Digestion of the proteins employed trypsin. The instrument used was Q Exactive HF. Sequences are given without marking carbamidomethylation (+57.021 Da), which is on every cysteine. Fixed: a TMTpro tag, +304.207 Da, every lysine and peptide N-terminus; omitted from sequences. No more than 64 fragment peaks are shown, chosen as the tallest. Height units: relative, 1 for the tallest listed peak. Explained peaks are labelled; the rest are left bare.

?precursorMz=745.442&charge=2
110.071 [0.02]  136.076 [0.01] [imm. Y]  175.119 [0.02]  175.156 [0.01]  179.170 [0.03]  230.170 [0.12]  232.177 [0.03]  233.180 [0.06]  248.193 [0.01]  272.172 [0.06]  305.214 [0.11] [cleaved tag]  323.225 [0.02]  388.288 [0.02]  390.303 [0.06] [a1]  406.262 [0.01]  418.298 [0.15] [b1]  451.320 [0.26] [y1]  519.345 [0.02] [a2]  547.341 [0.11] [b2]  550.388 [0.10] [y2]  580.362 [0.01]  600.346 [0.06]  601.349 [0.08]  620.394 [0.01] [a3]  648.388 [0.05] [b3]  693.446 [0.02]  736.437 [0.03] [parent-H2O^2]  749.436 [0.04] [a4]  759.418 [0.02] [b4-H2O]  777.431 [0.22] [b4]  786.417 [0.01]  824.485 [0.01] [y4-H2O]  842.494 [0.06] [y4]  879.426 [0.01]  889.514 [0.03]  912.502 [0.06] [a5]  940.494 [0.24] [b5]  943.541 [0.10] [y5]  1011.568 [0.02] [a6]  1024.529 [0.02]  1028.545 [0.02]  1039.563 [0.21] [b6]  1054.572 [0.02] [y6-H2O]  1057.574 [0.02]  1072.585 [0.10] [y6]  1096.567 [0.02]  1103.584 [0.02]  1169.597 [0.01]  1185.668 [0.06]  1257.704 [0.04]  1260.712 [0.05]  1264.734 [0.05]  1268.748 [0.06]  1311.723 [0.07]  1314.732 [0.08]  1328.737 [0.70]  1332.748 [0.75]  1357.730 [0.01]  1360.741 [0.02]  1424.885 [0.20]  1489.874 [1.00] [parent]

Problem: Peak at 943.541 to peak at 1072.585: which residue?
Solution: Difference 129.044, in line with glutamate (E) (residue mass 129.043).

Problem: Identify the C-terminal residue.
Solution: Lysine (K)

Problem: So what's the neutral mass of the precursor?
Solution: Mass (neutral) 1488.869 Da, computed as (m/z − 1.00728) × 2.

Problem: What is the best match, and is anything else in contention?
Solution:
  LETEYVK - 99%